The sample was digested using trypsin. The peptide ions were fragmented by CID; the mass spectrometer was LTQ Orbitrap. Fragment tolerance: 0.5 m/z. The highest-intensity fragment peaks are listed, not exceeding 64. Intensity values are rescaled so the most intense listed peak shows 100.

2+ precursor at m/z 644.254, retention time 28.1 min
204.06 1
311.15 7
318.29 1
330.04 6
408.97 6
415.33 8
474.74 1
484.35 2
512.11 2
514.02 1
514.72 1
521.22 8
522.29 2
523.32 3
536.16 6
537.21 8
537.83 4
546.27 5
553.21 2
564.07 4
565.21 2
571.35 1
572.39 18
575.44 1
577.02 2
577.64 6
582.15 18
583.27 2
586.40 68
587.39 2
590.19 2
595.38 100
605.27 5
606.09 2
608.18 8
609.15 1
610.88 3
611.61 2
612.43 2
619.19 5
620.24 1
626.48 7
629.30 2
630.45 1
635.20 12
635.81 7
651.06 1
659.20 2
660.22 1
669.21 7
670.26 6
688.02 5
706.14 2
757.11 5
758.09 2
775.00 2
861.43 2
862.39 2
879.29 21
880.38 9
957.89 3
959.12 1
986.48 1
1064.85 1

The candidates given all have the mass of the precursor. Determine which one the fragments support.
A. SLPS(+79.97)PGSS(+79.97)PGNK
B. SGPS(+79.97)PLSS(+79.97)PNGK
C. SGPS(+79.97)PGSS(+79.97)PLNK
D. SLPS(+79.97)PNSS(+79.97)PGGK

B fits best.

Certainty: very strong
Matched peaks: y4+ = 415.33; y5+ = 582.15; y6+ = 669.21; y8+ = 879.29; y10++ = 572.39; b4+ = 408.97; b6+ = 619.19; b7+ = 706.14; y5-H2O+ = 564.07; y8-H2O+ = 861.43; y10-H3PO4++ = 523.32; b4-H3PO4+ = 311.15; b6-H3PO4+ = 521.22; b7-H3PO4+ = 608.18; p-H3PO4++ = 595.38; p-H2O++ = 635.20; b6-H3PO4+ M+1 = 522.29; y5+ M+1 = 583.27; b7-H3PO4+ M+1 = 609.15; b6+ M+1 = 620.24; y8+ M+1 = 880.38